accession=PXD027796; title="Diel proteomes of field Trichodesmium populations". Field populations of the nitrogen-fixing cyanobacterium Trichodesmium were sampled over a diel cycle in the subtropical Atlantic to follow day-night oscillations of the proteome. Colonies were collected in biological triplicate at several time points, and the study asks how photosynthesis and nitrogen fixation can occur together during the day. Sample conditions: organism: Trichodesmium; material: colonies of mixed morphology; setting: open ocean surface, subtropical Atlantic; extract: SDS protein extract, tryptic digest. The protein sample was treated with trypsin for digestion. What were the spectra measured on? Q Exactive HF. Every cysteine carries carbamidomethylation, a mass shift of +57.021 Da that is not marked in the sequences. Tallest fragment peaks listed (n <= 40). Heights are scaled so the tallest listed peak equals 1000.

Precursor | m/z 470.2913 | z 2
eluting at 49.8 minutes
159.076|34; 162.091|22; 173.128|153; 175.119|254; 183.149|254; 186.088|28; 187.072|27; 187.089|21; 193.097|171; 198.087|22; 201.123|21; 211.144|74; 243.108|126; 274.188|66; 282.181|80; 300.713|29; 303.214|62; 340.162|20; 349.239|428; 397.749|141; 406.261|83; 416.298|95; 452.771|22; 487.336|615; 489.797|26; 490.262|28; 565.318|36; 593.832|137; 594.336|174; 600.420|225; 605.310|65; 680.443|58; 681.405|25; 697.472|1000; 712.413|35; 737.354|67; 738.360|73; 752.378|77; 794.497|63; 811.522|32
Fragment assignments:
175.119,y1 +R
303.214,y2 +K
416.298,y3 +L
487.336,y4 +A
600.420,y5 +I
300.713,y5^2+
697.472,y6 +P
349.239,y6^2+
811.522,y7 +N
406.261,y7^2+
243.108,b3 +GAN
340.162,b4 +P
680.443,y6-NH3
397.749,y7-NH3^2+
183.149,int(PI-CO)
186.088,int(AN)
211.144,int(PI)
282.181,int(PIA)
Peptide: GANPIALKR
Confidence: 0.50
Alternative assignments: GANPIAIKR, 0.50